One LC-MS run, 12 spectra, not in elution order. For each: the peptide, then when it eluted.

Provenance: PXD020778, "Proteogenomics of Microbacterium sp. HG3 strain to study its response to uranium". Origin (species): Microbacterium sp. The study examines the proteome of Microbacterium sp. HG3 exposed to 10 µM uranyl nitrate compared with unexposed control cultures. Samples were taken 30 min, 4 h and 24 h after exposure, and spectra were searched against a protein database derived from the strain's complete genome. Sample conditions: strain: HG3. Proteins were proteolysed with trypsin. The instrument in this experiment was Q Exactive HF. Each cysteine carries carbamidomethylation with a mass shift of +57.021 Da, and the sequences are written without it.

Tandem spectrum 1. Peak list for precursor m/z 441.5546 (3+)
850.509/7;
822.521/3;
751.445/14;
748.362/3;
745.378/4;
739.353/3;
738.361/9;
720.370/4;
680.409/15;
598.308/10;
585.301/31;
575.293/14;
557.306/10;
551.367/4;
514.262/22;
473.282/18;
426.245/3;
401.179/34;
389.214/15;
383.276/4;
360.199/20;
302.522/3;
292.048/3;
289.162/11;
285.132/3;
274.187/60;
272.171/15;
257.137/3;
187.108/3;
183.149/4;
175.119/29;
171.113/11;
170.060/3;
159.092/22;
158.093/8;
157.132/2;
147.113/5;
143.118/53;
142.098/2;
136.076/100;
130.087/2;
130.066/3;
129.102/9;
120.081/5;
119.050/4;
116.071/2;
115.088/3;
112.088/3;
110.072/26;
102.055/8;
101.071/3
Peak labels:
175.119,y1 +R
274.187,y2 +V
389.214,y3 +D
575.293,y4 +W
738.361,y5 +Y
401.179,b3 +RED
514.262,b4 +L
585.301,b5 +A
748.362,b6 +Y
158.093,y1-NH3
557.306,a5
720.370,a6
102.055,immonium E
112.088,immonium R-NH3
136.076,immonium Y
159.092,immonium W
Rank 1: REDLAYWDVR
ID confidence: 0.99
Alternatives: -
Eluted at 45.7 min

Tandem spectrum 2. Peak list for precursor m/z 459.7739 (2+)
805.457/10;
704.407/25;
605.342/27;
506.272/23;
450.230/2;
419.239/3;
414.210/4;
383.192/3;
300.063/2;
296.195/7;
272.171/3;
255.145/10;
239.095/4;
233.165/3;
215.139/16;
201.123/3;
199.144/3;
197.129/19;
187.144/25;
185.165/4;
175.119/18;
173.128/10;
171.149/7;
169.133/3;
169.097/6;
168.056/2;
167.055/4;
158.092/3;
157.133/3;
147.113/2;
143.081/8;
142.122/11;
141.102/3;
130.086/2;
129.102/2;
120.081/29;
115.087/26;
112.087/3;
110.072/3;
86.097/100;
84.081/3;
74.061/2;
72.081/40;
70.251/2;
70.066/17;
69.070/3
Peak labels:
175.119,y1 +R
272.171,y2 +P
419.239,y3 +F
506.272,y4 +S
605.342,y5 +V
704.407,y6 +V
805.457,y7 +T
215.139,b2 +IT
158.092,y1-NH3
255.145,y2-NH3
197.129,b2-H2O
296.195,b3-H2O
187.144,a2
171.149,internal VV-CO
173.128,internal TV-CO
199.144,internal VV
201.123,internal TV
70.066,immonium P
72.081,immonium V
74.061,immonium T
86.097,immonium L/I
112.087,immonium R-NH3
120.081,immonium F
Rank 1: ITVVSFPR
ID confidence: 0.99
Alternatives: -
Eluted at 49.5 min

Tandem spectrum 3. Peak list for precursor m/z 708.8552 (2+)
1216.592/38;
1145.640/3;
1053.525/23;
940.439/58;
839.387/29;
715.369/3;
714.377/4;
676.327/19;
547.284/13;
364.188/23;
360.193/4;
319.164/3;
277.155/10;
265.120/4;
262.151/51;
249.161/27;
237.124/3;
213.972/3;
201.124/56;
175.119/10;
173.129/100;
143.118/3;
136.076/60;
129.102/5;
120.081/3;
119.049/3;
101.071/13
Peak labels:
175.119,y1 +R
262.151,y2 +S
547.284,y5 +AVD
676.327,y6 +E
839.387,y7 +Y
940.439,y8 +T
1053.525,y9 +L
1216.592,y10 +Y
201.124,b2 +TV
364.188,b3 +Y
173.129,a2
237.124,internal TY-CO
249.161,internal YL-CO
265.120,internal TY
277.155,internal YL
136.076,immonium Y
Rank 1: TVYLTYEAVDSR
ID confidence: 0.99
Alternatives: -
Eluted at 51.1 min

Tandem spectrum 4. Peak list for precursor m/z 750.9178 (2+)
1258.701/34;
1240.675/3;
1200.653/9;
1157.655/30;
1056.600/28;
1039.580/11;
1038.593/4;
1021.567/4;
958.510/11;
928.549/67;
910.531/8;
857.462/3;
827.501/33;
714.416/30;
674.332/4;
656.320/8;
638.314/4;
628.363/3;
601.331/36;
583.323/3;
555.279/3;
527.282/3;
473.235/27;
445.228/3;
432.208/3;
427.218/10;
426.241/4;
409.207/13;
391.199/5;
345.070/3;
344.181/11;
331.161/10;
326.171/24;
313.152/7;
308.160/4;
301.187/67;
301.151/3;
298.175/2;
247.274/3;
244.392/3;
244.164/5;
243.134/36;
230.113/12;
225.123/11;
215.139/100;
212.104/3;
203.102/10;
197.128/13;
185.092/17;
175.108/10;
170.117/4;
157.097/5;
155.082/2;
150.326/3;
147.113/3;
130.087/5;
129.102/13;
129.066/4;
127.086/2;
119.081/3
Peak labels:
147.113,y1 +K
244.164,y2 +P
301.187,y3 +G
473.235,y5 +GD
601.331,y6 +K
714.416,y7 +I
827.501,y8 +L
928.549,y9 +T
1056.600,y10 +Q
1157.655,y11 +T
1258.701,y12 +T
243.134,b2 +EI
344.181,b3 +T
445.228,b4 +T
674.332,b6 +QT
1200.653,b11
129.102,y1-H2O
130.087,y1-NH3
583.323,y6-H2O
910.531,y9-H2O
1038.593,y10-H2O
1039.580,y10-NH3
1240.675,y12-H2O
225.123,b2-H2O
326.171,b3-H2O
427.218,b4-H2O
555.279,b5-H2O
656.320,b6-H2O
215.139,a2
127.086,internal GP-CO
155.082,internal GP
175.108,internal TT-CO
185.092,internal TT-H2O
203.102,internal TT
212.104,internal TQ-H2O
230.113,internal TQ
301.151,internal KGD
313.152,internal TTQ-H2O
331.161,internal TTQ
432.208,internal TTQT
Rank 1: EITTQTLIKGDGPK
ID confidence: 0.99
Alternatives: -
Eluted at 28.1 min

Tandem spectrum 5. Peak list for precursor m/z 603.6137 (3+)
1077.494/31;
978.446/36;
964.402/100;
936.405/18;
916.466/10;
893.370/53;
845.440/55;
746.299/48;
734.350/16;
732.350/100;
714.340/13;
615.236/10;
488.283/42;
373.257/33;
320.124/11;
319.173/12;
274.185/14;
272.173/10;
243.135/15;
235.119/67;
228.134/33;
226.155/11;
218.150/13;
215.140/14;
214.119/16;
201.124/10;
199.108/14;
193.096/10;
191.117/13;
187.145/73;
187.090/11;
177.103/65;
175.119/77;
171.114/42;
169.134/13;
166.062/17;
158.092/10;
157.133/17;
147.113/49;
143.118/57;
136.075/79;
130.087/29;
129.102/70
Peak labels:
175.119,y1 +R
274.185,y2 +V
373.257,y3 +V
488.283,y4 +D
732.350,y6 +ED
845.440,y7 +L
916.466,y8 +A
746.299,b6
893.370,b7 +F
964.402,b8 +A
1077.494,b9 +L
158.092,y1-NH3
714.340,y6-H2O
936.405,a8
215.140,internal LE-CO
243.135,internal LE
Rank 1: DDERTEFALEDDVVR
ID confidence: 0.99
Alternatives: -
Eluted at 60.3 min

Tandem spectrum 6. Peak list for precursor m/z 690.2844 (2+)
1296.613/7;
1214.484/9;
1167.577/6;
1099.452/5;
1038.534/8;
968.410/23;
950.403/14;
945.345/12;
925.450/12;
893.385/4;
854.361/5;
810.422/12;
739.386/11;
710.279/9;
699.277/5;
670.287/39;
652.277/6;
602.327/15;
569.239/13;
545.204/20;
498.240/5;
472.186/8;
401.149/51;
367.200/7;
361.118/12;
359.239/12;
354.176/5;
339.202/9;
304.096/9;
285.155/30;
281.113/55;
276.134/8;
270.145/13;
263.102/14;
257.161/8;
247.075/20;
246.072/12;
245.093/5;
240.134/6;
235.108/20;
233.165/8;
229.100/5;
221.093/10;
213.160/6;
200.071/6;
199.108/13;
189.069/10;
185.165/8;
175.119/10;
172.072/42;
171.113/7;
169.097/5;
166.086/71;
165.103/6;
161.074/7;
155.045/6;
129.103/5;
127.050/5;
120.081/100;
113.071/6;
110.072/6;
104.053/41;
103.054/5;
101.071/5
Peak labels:
166.086,y1 +F
281.113,y2 +D
710.279,y7
199.108,b2 +TP
270.145,b3 +A
367.200,b4 +P
498.240,b5 +M
670.287,b7 +GD
854.361,b9 +PS
968.410,b11 +GG
1099.452,b12 +M
1214.484,b13 +D
263.102,y2-H2O
652.277,b7-H2O
893.385,b10-H2O
950.403,b11-H2O
171.113,a2
339.202,a4
161.074,internal MG-CO
169.097,internal PA
189.069,internal MG
229.100,internal PM
247.075,internal MD
304.096,internal MGD
361.118,internal GGMD
401.149,internal PMGD
545.204,internal PSGGMD
569.239,internal PAPMGD
104.053,immonium M
120.081,immonium F
Rank 1: TPAPMGDPSGGMDF
ID confidence: 0.99
Alternatives: -
Eluted at 77.7 min

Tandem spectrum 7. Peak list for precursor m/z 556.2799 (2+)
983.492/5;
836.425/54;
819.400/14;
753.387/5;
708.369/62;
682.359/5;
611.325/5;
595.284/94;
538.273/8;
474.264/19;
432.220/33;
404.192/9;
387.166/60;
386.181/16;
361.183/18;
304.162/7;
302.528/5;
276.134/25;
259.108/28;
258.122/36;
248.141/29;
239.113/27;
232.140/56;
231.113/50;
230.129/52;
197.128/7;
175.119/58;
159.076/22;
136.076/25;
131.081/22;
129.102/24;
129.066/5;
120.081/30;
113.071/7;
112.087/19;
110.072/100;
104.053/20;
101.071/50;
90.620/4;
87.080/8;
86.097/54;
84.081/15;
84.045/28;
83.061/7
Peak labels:
175.119,y1 +R
232.140,y2 +G
361.183,y3 +E
432.220,y4 +A
595.284,y5 +Y
708.369,y6 +I
836.425,y7 +Q
983.492,y8 +F
276.134,b2 +QF
404.192,b3 +Q
819.400,y7-NH3
258.122,b2-H2O
259.108,b2-NH3
386.181,b3-H2O
387.166,b3-NH3
101.071,a1
248.141,a2
84.045,immonium E-H2O
86.097,immonium L/I
112.087,immonium R-NH3
120.081,immonium F
136.076,immonium Y
Rank 1: QFQIYAEGR
ID confidence: 0.99
Alternatives: -
Eluted at 37.9 min

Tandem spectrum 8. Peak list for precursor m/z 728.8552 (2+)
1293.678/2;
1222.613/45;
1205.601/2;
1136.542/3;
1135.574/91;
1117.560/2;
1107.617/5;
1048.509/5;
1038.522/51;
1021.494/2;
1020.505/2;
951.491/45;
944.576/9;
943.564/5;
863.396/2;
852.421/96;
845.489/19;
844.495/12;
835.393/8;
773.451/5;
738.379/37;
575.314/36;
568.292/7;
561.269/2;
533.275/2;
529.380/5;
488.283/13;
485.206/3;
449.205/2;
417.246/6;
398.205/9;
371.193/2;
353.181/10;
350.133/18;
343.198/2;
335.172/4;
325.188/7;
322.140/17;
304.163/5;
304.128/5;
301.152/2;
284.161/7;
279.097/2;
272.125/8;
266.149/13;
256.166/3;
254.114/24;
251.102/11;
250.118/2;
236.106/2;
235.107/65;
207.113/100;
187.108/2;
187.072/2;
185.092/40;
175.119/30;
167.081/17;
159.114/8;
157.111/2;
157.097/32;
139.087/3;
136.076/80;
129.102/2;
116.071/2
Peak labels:
175.119,y1 +R
304.163,y2 +E
417.246,y3 +L
488.283,y4 +A
575.314,y5 +S
738.379,y6 +Y
852.421,y7 +N
951.491,y8 +V
1038.522,y9 +S
1135.574,y10 +P
568.292,y10²⁺
1222.613,y11 +S
235.107,b2 +AY
322.140,b3 +S
835.393,y7-NH3
1020.505,y9-H2O
1021.494,y9-NH3
1117.560,y10-H2O
304.128,b3-H2O
207.113,a2
157.097,internal SP-CO
159.114,internal SV-CO
167.081,internal SP-H2O
185.092,internal SP
187.108,internal SV
251.102,internal YS
254.114,internal SPS-H2O
266.149,internal PSV-H2O
272.125,internal SPS
284.161,internal PSV
301.152,internal SVN
371.193,internal SPSV
398.205,internal PSVN
561.269,internal PSVNY
136.076,immonium Y
Rank 1: AYSPSVNYSALER
ID confidence: 0.99
Alternatives: -
Probable second peptide in the scan: YADYVAEDIKIR (2+, m/z 728.38): b3 350.133, y4 529.380, y6 773.451, y8 943.564
Eluted at 46.2 min

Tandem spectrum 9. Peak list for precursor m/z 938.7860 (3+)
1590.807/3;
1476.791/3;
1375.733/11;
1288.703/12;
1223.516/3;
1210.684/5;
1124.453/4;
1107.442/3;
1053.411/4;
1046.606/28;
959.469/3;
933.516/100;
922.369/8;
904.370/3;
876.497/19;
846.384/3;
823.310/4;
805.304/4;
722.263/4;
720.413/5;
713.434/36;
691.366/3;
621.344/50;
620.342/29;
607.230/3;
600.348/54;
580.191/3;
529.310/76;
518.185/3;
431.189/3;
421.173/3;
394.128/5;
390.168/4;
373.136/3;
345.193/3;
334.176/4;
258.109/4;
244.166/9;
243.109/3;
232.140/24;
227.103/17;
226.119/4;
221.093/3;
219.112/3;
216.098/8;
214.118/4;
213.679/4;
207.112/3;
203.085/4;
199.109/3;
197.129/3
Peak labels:
232.140,y2 +GR
529.310,y5 +PTV
600.348,y6 +A
713.434,y7 +L
876.497,y8 +Y
933.516,y9 +G
1046.606,y10 +I
1288.703,y13 +GGQ
1375.733,y14 +S
1476.791,y15 +T
1590.807,y16 +N
421.173,b4
607.230,b6 +DA
722.263,b7 +D
823.310,b8 +T
922.369,b9 +V
1053.411,b10 +M
1124.453,b11 +A
1223.516,b12 +V
518.185,b5-H2O
805.304,b8-H2O
904.370,b9-H2O
199.109,internal PT
203.085,internal MA
214.118,internal VN
216.098,internal NT
221.093,internal GY
243.109,internal GGQ
334.176,internal IGY
394.128,internal YDD
Rank 1: AAYDDADTVMAVNTSGGQIGYLAPTVGR picked at isotope +1
ID confidence: 0.90
Alternatives: -
Eluted at 84.8 min

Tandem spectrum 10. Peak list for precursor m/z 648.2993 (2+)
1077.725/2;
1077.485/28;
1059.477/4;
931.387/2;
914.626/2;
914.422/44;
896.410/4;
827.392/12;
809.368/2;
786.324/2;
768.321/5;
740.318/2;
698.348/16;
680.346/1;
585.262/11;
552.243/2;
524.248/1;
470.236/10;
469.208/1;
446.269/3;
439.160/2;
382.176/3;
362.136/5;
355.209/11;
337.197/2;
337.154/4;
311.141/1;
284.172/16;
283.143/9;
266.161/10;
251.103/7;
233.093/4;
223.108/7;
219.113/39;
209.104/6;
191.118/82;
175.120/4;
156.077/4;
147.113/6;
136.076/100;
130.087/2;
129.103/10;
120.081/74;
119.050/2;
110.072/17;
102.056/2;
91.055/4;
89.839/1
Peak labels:
147.113,y1 +K
284.172,y2 +H
355.209,y3 +A
470.236,y4 +D
585.262,y5 +D
698.348,y6 +L
827.392,y7 +E
914.422,y8 +S
1077.485,y9 +Y
219.113,b2 +AF
382.176,b3 +Y
469.208,b4 +S
129.103,y1-H2O
130.087,y1-NH3
266.161,y2-H2O
337.197,y3-H2O
896.410,y8-H2O
1059.477,y9-H2O
191.118,a2
209.104,internal AH
223.108,internal YS-CO
233.093,internal YS-H2O
251.103,internal YS
283.143,internal FY-CO
311.141,internal FY
439.160,internal DDAH
102.056,immonium E
110.072,immonium H
120.081,immonium F
136.076,immonium Y
Rank 1: AFYSELDDAHK
ID confidence: 0.99
Alternatives: -
Eluted at 29.9 min

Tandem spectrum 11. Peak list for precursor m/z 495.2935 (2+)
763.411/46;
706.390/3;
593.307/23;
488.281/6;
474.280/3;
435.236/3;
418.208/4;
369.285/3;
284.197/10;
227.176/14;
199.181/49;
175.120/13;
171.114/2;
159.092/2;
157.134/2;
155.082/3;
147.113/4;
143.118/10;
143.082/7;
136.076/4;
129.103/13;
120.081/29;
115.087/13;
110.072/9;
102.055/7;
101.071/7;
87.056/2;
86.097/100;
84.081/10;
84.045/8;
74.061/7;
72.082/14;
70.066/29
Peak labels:
175.120,y1 +R
435.236,y3 +PY
593.307,y5 +GT
706.390,y6 +I
763.411,y7 +G
227.176,b2 +LL
284.197,b3 +G
418.208,y3-NH3
199.181,a2
143.118,internal LG-CO
171.114,internal LG
70.066,immonium P
74.061,immonium T
86.097,immonium L/I
136.076,immonium Y
Rank 1: LLGIGTPYR
ID confidence: 0.99
Alternatives: -
Eluted at 53.2 min

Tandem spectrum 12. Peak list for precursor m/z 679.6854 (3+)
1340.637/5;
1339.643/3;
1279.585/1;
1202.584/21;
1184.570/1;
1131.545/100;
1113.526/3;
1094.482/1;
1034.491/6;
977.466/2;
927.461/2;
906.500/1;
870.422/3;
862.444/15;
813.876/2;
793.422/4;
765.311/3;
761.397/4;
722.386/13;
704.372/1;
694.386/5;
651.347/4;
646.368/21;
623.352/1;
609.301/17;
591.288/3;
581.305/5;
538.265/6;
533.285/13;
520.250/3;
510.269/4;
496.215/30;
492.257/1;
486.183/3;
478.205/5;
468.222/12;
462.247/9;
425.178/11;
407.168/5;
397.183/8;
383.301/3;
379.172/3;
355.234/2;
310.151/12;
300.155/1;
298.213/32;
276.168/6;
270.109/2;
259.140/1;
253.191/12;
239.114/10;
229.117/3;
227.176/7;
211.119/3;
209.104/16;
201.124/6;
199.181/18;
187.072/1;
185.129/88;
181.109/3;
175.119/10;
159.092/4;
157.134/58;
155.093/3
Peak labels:
175.119,y1 +R
276.168,y2 +T
462.247,y3 +W
533.285,y4 +A
646.368,y5 +L
761.397,y6 +D
862.444,y7 +T
977.466,y8 +D
1034.491,y9 +G
1131.545,y10 +P
1202.584,y11 +A
1339.643,y12 +H
813.876,y15²⁺ +GET
870.422,y16²⁺ +L
185.129,b2 +LA
298.213,b3 +L
906.500,b9
259.140,y2-NH3
1113.526,y10-H2O
1184.570,y11-H2O
157.134,a2
181.109,internal HA-CO
187.072,internal GE
199.181,internal LL-CO
201.124,internal DL-CO
209.104,internal HA
211.119,internal TH-CO
227.176,internal LL
229.117,internal DL
239.114,internal TH
270.109,internal PGD
300.155,internal LGE
310.151,internal THA
355.234,internal ALLG
425.178,internal GETH
486.183,internal PGDTD
159.092,immonium W
1340.637,y12 M+1
Rank 1: LALLGETHAPGDTDLAWTR
ID confidence: 0.99
Alternatives: -
Eluted at 70.9 min